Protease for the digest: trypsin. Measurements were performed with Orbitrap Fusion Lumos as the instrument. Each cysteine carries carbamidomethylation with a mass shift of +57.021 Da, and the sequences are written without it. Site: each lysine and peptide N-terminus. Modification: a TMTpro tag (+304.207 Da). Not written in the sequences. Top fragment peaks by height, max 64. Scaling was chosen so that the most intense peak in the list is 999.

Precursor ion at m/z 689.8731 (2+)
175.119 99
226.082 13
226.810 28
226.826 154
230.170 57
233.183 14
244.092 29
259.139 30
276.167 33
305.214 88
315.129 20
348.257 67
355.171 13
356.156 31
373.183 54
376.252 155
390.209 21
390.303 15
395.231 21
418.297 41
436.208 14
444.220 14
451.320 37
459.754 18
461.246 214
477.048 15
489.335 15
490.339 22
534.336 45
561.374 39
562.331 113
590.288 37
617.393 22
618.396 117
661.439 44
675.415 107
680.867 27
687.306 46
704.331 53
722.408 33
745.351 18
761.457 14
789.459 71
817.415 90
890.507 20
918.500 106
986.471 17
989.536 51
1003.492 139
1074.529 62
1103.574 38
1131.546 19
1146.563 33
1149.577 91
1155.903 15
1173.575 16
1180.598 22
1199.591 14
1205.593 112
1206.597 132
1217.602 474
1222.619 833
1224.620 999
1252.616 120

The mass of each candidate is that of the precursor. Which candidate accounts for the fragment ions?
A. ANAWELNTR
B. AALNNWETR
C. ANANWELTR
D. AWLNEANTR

Select D (AWLNEANTR). Compare the matched b and y ions: 7 for A, 5 for B, 5 for C and 15 for D.

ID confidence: firm, 99%
Ion assignments:
y1	175.119
y2	276.167
y3	390.209
y4	461.246
y5	590.288
y6	704.331
y7	817.415
y8	1003.492
b1	376.252
b2	562.331
b3	675.415
b4	789.459
b5	918.500
b6	989.536
b7	1103.574
y2-NH3	259.139
y3-NH3	373.183
y4-NH3	444.220
y6-NH3	687.306
y8-NH3	986.471
a1	348.257
a2	534.336
a4	761.457
a5	890.507
parent-H2O^2+	680.867
int. NEA	315.129
intact tag	305.214